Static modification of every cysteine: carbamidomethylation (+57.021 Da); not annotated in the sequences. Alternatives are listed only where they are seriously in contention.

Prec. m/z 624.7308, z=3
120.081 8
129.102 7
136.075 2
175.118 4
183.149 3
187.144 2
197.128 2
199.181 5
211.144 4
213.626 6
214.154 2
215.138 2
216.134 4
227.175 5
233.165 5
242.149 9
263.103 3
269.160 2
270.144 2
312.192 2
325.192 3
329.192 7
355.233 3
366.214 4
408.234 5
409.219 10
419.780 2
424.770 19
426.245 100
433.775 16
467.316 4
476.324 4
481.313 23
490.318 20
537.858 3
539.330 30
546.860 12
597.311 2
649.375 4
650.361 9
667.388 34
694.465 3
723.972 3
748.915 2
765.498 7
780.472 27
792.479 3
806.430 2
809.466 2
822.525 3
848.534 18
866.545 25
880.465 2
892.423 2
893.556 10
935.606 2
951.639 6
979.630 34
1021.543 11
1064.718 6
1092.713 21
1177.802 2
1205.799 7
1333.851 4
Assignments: y4 at 426.245 | y6 at 667.388 | b9 at 979.630 | y5 at 539.330 | y7 at 780.472 | b8 at 866.545 | b9-H2O++ at 481.313 | b10 at 1092.713 | b9++ at 490.318 | b8-H2O++ at 424.770 | b8-H2O at 848.534 | b8++ at 433.775 | b10++ at 546.860 | y4-NH3 at 409.219 | y8 at 893.556 | y6-NH3 at 650.361 | LQ internal at 242.149 | b11 at 1205.799 | y3 at 329.192 | b7 at 765.498 | y4++ at 213.626 | a10 at 1064.718 | a9 at 951.639 | b2 at 227.175 | a2 at 199.181 | y4-H2O at 408.234 | PL internal at 211.144 | y1 at 175.118 | b12 at 1333.851 | LLQ internal at 355.233 | b13++ at 723.972 | PL-CO internal at 183.149 | b6 at 694.465 | b10-H2O++ at 537.858 | TL-H2O internal at 197.128 | LQ-CO internal at 214.154 | TL internal at 215.138 | TPL internal at 312.192 | a11 at 1177.802 | TL-CO internal at 187.144
Peptide call: LLRTPLATLLLQLPPGR (confident)
Chemical formula: C87H154N24O21; Measured neutral mass: 1871.171 Da

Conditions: Conditions of this sample: run type: standard. Peptides were fragmented with HCD. The peptides are synthetic standards.